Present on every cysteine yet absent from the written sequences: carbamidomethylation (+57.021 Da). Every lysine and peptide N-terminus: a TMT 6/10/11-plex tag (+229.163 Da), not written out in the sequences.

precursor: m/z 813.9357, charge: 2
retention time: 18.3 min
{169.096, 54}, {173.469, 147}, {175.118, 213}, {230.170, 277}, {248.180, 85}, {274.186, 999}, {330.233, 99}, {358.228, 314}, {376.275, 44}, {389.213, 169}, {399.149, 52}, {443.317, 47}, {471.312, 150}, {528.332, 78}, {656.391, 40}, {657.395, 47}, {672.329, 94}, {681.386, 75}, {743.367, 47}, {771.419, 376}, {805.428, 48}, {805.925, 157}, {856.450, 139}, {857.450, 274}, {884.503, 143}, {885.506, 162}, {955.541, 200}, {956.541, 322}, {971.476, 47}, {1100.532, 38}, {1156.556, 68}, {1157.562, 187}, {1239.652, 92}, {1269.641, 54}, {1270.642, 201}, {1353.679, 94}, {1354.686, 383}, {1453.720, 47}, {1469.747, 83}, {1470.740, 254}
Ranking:
  QLGQDLAPADDVR | 99%
Mods: only the fixed ones
Elemental formula: C66[13C]4H116N19[15N]O24
Monoisotopic mass: 1625.8576 Da
Error: -0.5 ppm
Share of listed intensity explained: 59%
Backbone bonds with an ion: 10 of 12
From protein: asparagine--tRNA ligase (CTHT_0017050, G0S2F5)
Location: 317-329
Organism: Chaetomium thermophilum
Residues whose order the peaks leave open: P8-D10
Assigned peaks:
169.096 → int(AP)
175.118 → y1+
230.170 → intact tag
274.186 → y2+
330.233 → a1+
358.228 → b1+
389.213 → y3+
399.149 → int(PADD)
443.317 → a2+
471.312 → b2+
528.332 → b3+
656.391 → b4+
672.329 → y6+
743.367 → y7+
771.419 → b5+
805.428 → prec-NH3++
856.450 → y8+
884.503 → b6+
955.541 → b7+
971.476 → y9+
1156.556 → y11+
1269.641 → y12+
1353.679 → b11+

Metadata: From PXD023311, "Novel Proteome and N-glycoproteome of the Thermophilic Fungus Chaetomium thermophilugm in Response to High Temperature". Species sampled: Thermochaetoides thermophila. Digest: trypsin. Run on Q Exactive Plus, fragmented with HCD.